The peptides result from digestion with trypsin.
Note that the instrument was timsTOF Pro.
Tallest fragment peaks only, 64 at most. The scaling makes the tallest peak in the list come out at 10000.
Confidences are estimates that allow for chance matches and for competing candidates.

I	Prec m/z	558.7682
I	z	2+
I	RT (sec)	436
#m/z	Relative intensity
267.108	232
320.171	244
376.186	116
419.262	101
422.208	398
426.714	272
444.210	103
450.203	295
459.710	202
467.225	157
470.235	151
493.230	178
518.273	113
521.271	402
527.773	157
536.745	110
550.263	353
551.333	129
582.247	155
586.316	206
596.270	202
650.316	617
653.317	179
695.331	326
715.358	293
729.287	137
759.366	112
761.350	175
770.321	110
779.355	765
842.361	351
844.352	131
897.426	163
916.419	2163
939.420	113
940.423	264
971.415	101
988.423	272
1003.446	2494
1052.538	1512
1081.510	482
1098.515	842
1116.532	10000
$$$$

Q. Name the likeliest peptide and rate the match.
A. LSHEEVM[Oxidation]QK
Certainty: 0.99

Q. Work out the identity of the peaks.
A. 422.208 [y3], 521.271 [y4], 650.316 [y5], 779.355 [y6], 916.419 [y7], 1003.446 [y8], 467.225 [b4], 596.270 [b5], 695.331 [b6], 842.361 [b7], 586.316 [y5-CH4SO], 715.358 [y6-CH4SO], 761.350 [y6-H2O], 450.203 [y7-NH3^2], 493.230 [y8-H2O^2], 320.171 [b3-H2O], 550.263 [p-NH3^2], 1116.532 [p]

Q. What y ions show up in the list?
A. y3, y4, y5, y6, y7 and y8.

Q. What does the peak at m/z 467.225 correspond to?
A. That peak, m/z 467.225, is b4: the first 4 residues (LSHE), charge 1+.

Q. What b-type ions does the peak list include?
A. b4, b5, b6 and b7.

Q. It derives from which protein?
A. Required for meiotic nuclear division protein 1 homolog (RMND1, Q9NWS8, Homo sapiens), residues 344 to 352.